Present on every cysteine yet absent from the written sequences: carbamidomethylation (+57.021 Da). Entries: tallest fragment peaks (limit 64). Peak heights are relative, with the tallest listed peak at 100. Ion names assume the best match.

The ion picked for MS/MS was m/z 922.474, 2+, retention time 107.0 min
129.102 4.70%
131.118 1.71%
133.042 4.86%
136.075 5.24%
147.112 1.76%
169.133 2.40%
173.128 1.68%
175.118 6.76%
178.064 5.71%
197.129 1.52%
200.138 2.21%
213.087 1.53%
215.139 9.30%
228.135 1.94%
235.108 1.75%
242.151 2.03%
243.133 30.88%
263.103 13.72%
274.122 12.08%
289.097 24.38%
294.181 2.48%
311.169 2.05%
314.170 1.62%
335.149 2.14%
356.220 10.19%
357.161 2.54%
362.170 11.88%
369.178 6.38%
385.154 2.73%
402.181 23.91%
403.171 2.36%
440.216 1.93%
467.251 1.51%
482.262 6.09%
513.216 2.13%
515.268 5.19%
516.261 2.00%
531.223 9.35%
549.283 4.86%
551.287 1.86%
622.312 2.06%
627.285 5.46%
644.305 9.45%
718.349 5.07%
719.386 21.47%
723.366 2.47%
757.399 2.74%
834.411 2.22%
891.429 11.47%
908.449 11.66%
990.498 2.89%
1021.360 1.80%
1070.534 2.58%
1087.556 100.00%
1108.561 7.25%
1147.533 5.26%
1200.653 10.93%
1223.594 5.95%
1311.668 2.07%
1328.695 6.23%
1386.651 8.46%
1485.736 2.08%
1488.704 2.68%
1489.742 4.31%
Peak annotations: 175.118 [y1 +R] | 335.149 [y2 +C] | 549.283 [y4 +TL] | 719.386 [y6 +GI] | 834.411 [y7 +D] | 891.429 [y8 +G] | 990.498 [y9 +V] | 1087.556 [y10 +P] | 1200.653 [y11 +L] | 1328.695 [y12 +Q] | 243.133 [b2 +IE] | 356.220 [b3 +I] | 644.305 [b5 +CQ] | 757.399 [b6 +L] | 1070.534 [y10-17] | 1311.668 [y12-17] | 627.285 [b5-17] | 215.139 [a2] | 169.133 [internal PV-28] | 197.129 [internal PV] | 242.151 [internal QL] | 274.122 [internal IC] | 289.097 [internal CQ] | 369.178 [internal PVGD] | 402.181 [internal ICQ] | 531.223 [internal EICQ] | 133.042 [C(cam) immonium]
Candidate: IEICQLPVGDGITLCR (0.99)
Theoretical neutral mass: 1842.9332 Da
Backbone bonds with an ion: 12 of 15
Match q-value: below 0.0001
Protein match: O-methyltransferase SOMT-9 (SOMT-9, C6SVC4)
Location: 228-243
Precursor neutral mass: 1842.933 Da
Residues whose order the peaks leave open: I1-E2, G11-I12, T13-L14

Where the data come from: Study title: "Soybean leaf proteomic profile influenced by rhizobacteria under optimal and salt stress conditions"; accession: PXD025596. The sample was obtained from Glycine max. The sample: material: leaf; setting: growth chamber, vermiculite; time: 28 days after planting. The proteins had been digested by trypsin. Source instrument: Q Exactive HF.